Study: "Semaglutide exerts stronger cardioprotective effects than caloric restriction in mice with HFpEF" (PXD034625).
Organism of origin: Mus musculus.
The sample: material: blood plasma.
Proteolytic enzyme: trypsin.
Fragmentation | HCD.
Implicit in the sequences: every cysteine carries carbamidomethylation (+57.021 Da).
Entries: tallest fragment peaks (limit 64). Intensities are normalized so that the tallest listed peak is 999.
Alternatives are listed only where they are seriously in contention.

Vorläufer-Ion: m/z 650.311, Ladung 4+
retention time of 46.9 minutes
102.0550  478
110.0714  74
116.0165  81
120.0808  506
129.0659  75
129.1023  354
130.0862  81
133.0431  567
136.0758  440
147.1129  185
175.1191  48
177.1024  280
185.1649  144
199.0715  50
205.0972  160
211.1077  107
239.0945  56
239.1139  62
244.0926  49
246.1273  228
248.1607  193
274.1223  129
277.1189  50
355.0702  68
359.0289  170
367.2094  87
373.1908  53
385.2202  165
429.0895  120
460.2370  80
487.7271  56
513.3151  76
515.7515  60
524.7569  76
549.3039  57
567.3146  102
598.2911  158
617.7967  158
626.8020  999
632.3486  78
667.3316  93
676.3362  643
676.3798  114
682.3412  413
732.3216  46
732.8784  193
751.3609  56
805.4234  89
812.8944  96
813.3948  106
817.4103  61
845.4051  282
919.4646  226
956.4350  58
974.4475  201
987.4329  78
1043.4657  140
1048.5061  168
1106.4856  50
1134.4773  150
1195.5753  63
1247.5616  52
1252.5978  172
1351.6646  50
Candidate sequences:
#1 LN(-17.03)DKLDYECLVGFENEYKHTK (likely, 70%)
Neutral mass: 2597.215 Da
Explained peaks: {"imm. E": 102.0550, "imm. H": 110.0714, "imm. F": 120.0808, "y(1)-H2O": 129.1023, "y(1)-NH3": 130.0862, "imm. C(cam)": 133.0431, "imm. Y": 136.0758, "y(1)": 147.1129, "int. GF-CO": 177.1024, "int. GF": 205.0972, "b(2)": 211.1077, "int. HT": 239.1139, "int. EN": 244.0926, "int. CL-CO": 246.1273, "y(2)": 248.1607, "int. CL": 274.1223, "int. FE": 277.1189, "y(3)-H2O": 367.2094, "int. CLV": 373.1908, "y(3)": 385.2202, "y(7)²⁺": 460.2370, "b(8)²⁺": 487.7271, "y(4)": 513.3151, "y(8)-H2O²⁺": 515.7515, "y(8)²⁺": 524.7569, "b(5)-H2O": 549.3039, "b(5)": 567.3146, "y(9)²⁺": 598.2911, "y(10)-H2O²⁺": 617.7967, "y(10)²⁺": 626.8020, "y(11)-H2O²⁺": 667.3316, "y(11)²⁺": 676.3362, "y(5)": 676.3798, "b(6)": 682.3412, "y(12)²⁺": 732.8784, "y(6)": 805.4234, "y(13)²⁺": 812.8944, "y(13)²⁺+i": 813.3948, "a(7)": 817.4103, "b(7)": 845.4051, "y(7)": 919.4646, "b(8)-H2O": 956.4350, "b(8)": 974.4475, "b(17)²⁺": 1043.4657, "y(8)": 1048.5061, "a(9)": 1106.4856, "b(9)": 1134.4773, "y(9)": 1195.5753, "b(10)": 1247.5616, "y(10)": 1252.5978, "y(11)": 1351.6646}